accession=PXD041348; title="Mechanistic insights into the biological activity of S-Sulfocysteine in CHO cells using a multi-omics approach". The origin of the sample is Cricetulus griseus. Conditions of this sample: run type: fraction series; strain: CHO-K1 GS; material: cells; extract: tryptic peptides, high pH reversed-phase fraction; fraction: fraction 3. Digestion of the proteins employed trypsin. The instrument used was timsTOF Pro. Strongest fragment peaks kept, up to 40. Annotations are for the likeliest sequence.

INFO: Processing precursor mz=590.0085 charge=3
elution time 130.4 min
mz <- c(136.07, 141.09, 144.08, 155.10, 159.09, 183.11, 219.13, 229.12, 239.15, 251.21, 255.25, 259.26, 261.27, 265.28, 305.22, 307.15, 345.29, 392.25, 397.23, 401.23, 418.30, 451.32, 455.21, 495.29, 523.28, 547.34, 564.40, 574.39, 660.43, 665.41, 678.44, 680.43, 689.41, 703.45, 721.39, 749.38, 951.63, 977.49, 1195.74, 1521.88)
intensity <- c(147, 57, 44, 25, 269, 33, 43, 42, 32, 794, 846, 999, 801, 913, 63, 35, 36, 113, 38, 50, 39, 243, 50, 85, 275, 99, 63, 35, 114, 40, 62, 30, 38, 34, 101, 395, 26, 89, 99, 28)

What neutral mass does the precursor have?
A neutral mass of 1767.004 Da follows from (m/z − 1.00728) × 3.

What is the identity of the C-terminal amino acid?
Residue: lysine (K).

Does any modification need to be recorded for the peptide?
Yes - a TMTpro tag on the N-terminus and a TMTpro tag on K10.

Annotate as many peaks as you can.
749.38 is b4, 523.28 is b2, 451.32 is y1, 392.25 is b1, 721.39 is a4, 977.49 is b6, 495.29 is a2, 564.40 is y2, 678.44 is y3

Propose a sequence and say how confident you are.
(+304.21)-SMPEIDLNLK(+304.21) [99%]

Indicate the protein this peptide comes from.
Neuroblast differentiation-associated protein AHNAK isoform X20 (Ahnak, A0A9J7GVT0), residues 3109 to 3118; number of other genes with the same peptide: 1.

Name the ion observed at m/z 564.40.
m/z 564.40 is y2: the last 2 residues (LK), charge 1+.

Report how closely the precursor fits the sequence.
Calculation gives m/z 590.0105, hence an error of -3.4 ppm.

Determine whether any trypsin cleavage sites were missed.
The peptide contains none.